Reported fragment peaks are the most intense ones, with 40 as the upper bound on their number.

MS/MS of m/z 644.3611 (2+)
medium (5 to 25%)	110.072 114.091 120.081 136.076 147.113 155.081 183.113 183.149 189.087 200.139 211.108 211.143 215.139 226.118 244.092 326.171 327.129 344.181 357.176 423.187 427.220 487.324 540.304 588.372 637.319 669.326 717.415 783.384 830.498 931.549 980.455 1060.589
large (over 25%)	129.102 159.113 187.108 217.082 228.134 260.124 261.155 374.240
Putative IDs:
1. LNETLETILNK (secure, 99%)
Modifications: none
Elemental formula: C56H98N14O20
Calculated mass: 1286.7082 Da
Matched intensity: 46%
Bonds covered: 9 of 10
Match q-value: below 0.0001
Observed mass: 1286.708 Da
Order not shown by the fragments: L1-N2
Fragment matches: y1-H2O = 129.102, y1 = 147.113, a2 = 200.139, b2-NH3 = 211.108, b2 = 228.134, y2 = 261.155, internal ETL-H2O = 326.171, internal ETL = 344.181, b3 = 357.176, y3 = 374.240, y4 = 487.324, y5 = 588.372, y6 = 717.415, b7-H2O = 783.384, y7 = 830.498, y8 = 931.549, y9 = 1060.589

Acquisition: The sample was obtained from Drosophila melanogaster. Digestion: trypsin. Mass spectrometer: Q Exactive. Fragmentation method: HCD.